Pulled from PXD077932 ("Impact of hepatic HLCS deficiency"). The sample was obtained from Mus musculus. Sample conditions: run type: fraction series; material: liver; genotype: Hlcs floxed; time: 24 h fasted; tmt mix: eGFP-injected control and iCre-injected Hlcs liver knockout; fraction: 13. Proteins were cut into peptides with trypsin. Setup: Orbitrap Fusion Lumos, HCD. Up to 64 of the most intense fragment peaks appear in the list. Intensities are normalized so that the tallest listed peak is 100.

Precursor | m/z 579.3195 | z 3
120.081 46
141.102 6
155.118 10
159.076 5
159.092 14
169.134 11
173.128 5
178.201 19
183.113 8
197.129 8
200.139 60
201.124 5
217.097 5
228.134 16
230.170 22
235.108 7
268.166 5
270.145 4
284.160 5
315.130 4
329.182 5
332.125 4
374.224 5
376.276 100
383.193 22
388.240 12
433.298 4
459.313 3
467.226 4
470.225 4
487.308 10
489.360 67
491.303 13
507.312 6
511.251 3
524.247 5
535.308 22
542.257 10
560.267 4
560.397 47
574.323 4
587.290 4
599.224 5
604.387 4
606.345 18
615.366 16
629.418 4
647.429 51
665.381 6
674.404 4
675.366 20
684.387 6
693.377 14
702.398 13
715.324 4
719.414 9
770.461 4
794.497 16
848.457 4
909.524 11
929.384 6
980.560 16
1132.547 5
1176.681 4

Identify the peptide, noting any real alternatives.
NITGSSPVADFSAIK(+229.16), very strong, 99%

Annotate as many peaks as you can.
120.081 (F immonium); 159.076 (internal TG); 169.134 (internal PV-CO); 197.129 (internal PV); 200.139 (a2); 217.097 (internal FS-H2O); 228.134 (b2); 230.170 (whole tag); 235.108 (internal FS); 268.166 (internal PVA); 284.160 (internal SPV); 329.182 (b3); 376.276 (y1); 383.193 (internal PVAD); 489.360 (y2); 542.257 (b6-H2O); 560.267 (b6); 560.397 (y3); 629.418 (y4-H2O); 647.429 (y4); 794.497 (y5); 909.524 (y6); 980.560 (y7); 1176.681 (y9)

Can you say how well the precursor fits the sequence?
Computed m/z 579.3191, giving +0.7 ppm error.